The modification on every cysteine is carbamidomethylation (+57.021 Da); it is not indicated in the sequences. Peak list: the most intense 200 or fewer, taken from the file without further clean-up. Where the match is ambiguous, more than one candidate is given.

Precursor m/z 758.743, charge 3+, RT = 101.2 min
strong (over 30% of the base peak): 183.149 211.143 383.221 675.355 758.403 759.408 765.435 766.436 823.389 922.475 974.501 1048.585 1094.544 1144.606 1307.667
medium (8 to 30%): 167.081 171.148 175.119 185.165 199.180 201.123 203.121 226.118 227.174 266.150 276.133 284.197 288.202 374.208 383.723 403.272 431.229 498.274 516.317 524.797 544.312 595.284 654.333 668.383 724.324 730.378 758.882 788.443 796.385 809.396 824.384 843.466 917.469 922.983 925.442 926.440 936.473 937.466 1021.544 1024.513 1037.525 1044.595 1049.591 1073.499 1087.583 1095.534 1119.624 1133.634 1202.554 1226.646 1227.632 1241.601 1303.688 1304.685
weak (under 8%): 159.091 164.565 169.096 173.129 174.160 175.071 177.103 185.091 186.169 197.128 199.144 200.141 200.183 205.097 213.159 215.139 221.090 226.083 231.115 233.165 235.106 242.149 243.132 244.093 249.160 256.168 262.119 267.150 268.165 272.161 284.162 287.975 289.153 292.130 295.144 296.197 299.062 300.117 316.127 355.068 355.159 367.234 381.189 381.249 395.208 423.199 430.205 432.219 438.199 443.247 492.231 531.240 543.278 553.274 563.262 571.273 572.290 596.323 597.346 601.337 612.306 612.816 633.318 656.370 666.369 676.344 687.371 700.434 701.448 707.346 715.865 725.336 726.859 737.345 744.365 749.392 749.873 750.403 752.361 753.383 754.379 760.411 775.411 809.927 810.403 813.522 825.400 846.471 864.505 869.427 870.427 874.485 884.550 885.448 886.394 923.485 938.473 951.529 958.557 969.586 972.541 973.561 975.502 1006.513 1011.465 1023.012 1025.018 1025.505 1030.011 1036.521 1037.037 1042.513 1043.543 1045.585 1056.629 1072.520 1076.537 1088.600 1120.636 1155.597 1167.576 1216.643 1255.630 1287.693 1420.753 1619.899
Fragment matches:
y(1)	175.119
a(2)	199.180
a(2) iso1	200.183
b(2)	227.174
int. PSV-18	266.150
int. PSV-18 iso1	267.150
int. VPA	268.165
int. SLA	272.161
int. PSV	284.162
b(3)	284.197
y(2)-17	295.144
int. PDS	300.117
int. VPAV	367.234
y(7)-18^2+	374.208
y(7)^2+	383.221
y(7)^2+ iso1	383.723
int. GFPQ	430.205
int. PQPD	438.199
y(4)	498.274
y(10)^2+	524.797
int. PDSSLA	571.273
y(5)	597.346
b(6)	656.370
y(6)	668.383
y(7)	765.435
y(7) iso1	766.436
y(16)^2+	809.927
y(8)	864.505
y(18)^2+	922.475
y(18)^2+ iso1	922.983
y(18)^2+ iso2	923.485
y(9)	951.529
y(20)^2+	1024.513
y(20)^2+ iso1	1025.018
b(10)	1042.513
y(10)	1048.585
y(10) iso1	1049.591
y(11)	1119.624
y(11) iso1	1120.636
b(11)	1155.597
b(12)	1226.646
Candidate peptides:
1. ILGFPQPDSSLAPSVPAVSVHR (99%)
Formula: C103H164N28O30
Monoisotopic mass: 2273.2168 Da
Share of listed intensity explained: 26%
Bonds covered: 14 of 21

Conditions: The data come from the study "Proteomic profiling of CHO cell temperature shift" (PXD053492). Material from Cricetulus griseus was analysed. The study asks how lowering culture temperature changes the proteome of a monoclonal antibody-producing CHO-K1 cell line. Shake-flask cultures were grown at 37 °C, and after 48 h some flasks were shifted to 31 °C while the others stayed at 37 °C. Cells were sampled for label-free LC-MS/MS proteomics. Recorded for this sample: strain: CHO-K1 (monoclonal antibody producing); material: cells; medium: SFM-II; treatment: temperature shift to 31 °C. The peptides result from digestion with trypsin. Precursors were fragmented using HCD; instrument: Orbitrap Eclipse.